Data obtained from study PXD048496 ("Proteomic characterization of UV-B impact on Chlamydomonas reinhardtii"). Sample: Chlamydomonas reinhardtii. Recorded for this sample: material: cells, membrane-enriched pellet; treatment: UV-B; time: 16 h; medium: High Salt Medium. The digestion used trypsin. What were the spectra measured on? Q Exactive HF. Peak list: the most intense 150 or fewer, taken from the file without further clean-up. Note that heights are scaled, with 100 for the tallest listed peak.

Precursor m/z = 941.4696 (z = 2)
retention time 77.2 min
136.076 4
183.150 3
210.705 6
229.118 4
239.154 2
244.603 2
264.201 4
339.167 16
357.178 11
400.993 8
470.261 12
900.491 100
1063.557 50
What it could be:
#1 (+27.99)-LSQLEGYYPQSSNVLR - tentative
Observed mass: 1880.925 Da
Matched peaks: 136.076 [Imm-Y], 229.118 [b2], 339.167 [b3-18], 357.178 [b3], 470.261 [b4], 900.491 [y8], 1063.557 [y9]